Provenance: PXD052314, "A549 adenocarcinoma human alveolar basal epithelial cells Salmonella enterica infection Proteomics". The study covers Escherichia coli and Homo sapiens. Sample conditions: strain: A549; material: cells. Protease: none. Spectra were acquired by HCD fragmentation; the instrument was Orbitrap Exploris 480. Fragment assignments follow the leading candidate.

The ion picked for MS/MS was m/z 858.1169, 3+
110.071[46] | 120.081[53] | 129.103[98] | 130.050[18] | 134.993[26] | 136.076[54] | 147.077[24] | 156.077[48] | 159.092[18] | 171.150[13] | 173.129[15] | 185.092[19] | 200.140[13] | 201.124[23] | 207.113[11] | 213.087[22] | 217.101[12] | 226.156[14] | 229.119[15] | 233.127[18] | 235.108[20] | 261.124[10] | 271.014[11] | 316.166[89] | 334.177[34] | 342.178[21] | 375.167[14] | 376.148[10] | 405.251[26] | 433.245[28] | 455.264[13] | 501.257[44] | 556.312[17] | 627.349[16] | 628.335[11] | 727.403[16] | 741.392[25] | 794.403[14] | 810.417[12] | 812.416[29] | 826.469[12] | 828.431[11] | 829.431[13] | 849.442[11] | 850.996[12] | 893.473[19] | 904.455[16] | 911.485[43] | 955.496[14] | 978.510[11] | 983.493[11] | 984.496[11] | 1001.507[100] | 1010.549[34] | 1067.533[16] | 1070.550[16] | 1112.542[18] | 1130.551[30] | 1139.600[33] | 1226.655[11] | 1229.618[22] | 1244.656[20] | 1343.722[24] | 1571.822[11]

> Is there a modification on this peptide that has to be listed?
The answer is no.

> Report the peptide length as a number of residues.
It has 24 residues.

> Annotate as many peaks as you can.
ion	m/z
immonium H	110.07
immonium F	120.08
immonium Y	136.08
y1	156.08
TV-28 internal	173.13
PS internal	185.09
TV internal	201.12
a2	207.11
PK internal	226.16
VE internal	229.12
PY-28 internal	233.13
b2	235.11
PY internal	261.12
b3-18	316.17
b3	334.18
y3	342.18
PYN internal	375.17
a4	405.25
b4	433.25
y4	455.26
y9(2+)	501.26
y5	556.31
y6	627.35
PKVSDT internal	628.34
y7	741.39
y8	904.46
y18(2+)	978.51
y9-18	983.49
y9-18 13C	984.50
y9	1001.51
y20(2+)	1070.55
y10-18	1112.54
y10	1130.55
b12-18	1226.66
y11	1229.62
b12	1244.66
b13	1343.72
b15	1571.82

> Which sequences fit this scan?
FSVVPSPKVSDTVVEPYNATLSVH
Reliability: 0.99

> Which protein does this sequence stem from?
Tubulin beta-4A chain (TUBB4A, P04350, Homo sapiens), residues 167 to 190; it is shared, with other genes numbering 2.

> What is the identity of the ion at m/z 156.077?
The annotation at m/z 156.077 is y1, which stands for the last residue (H), charge 1+.